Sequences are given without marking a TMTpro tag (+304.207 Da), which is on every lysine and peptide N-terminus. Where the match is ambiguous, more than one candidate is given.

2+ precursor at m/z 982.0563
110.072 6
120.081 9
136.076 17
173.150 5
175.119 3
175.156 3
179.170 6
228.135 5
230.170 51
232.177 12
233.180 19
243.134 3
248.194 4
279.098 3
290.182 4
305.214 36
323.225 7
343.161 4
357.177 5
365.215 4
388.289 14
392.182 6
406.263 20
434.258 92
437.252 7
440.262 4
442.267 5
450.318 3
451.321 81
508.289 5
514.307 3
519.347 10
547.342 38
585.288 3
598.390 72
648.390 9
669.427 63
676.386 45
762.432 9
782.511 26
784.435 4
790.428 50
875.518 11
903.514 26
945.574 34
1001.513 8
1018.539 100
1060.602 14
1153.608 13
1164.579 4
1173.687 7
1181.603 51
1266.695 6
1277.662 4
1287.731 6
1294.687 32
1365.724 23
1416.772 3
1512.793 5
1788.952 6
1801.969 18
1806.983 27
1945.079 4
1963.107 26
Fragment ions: b6 1018.539, b1 434.258, y1 451.321, y2 598.390, y3 669.427, b7 1181.603, b4 790.428, b3 676.386, b2 547.342, cleaved tag 305.214, y5 945.574, b8 1294.687, y4 782.511, b5 903.514, parent 1963.107, b9 1365.724, a1 406.263, imm. Y 136.076, y6 1060.602, a7 1153.608, a5 875.518, a2 519.347, a3 648.390, a4 762.432, imm. F 120.081, b6-NH3 1001.513, y7 1173.687, a8 1266.695, y8 1287.731, int LDY 392.182, b10 1512.793, int NL 228.135, int LEN 357.177, int NLD 343.161, b7-NH3 1164.579, b8-NH3 1277.662, int LE 243.134, y9 1416.772, int DY 279.098
Interpretation: ELENLDYLAFK, 99%
Modifications: only the fixed ones
Elemental formula: C79[13C]14H145N15[15N]4O26
Monoisotopic mass: 1962.0959 Da
Mass error: +1.1 ppm
Protein match: Catenin alpha-3 (CTNNA3, Q9UI47)
Protein positions: 180-190
Organism: Homo sapiens

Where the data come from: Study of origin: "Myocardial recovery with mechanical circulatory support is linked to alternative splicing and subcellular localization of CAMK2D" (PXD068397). Derived from Homo sapiens. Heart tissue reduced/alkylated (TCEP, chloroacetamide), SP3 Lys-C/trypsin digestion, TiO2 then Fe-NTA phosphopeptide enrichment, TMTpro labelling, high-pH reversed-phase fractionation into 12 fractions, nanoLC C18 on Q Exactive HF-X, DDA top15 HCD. Digestion: trypsin. Measurements were performed with Q Exactive HF-X as the instrument. Fragment m/z values are singly charged equivalents where a charge could be assigned, and as recorded otherwise.